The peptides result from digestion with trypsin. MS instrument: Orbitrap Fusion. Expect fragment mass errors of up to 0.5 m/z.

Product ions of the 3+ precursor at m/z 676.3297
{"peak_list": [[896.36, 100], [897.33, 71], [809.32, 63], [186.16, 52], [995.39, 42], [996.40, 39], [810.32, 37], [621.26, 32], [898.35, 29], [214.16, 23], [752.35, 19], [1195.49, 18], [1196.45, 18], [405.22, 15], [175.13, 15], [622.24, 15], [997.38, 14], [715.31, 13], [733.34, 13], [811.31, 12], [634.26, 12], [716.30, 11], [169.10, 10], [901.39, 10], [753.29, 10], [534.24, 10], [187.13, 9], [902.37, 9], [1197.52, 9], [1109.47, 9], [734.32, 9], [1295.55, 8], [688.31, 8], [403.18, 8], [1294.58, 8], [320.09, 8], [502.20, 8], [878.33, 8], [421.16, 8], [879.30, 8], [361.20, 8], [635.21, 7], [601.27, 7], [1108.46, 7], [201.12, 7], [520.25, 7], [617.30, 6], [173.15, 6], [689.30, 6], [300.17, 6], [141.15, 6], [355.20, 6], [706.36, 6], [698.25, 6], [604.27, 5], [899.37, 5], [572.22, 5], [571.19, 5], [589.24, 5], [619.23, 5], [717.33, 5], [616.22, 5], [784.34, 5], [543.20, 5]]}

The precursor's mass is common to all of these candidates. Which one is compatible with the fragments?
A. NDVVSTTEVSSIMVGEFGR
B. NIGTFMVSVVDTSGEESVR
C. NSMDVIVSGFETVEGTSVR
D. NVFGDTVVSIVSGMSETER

D, NVFGDTVVSIVSGMSETER.

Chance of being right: 0.99
Labelled peaks:
175.13 → y_1
186.16 → a_2
214.16 → b_2
361.20 → b_3
405.22 → y_3
534.24 → y_4
589.24 → y_11-H2O²⁺
604.27 → y_5-NH3
616.22 → b_6-H2O
617.30 → b_6-NH3
621.26 → y_5
622.24 → y_5 M+1
634.26 → b_6
688.31 → y_13-H2O²⁺
715.31 → b_7-H2O
733.34 → b_7
752.35 → y_6
753.29 → y_6 M+1
809.32 → y_7
810.32 → y_7 M+1
878.33 → y_8-H2O
896.36 → y_8
897.33 → y_8 M+1
901.39 → b_9-H2O
995.39 → y_9
1108.46 → y_10
1195.49 → y_11
1294.58 → y_12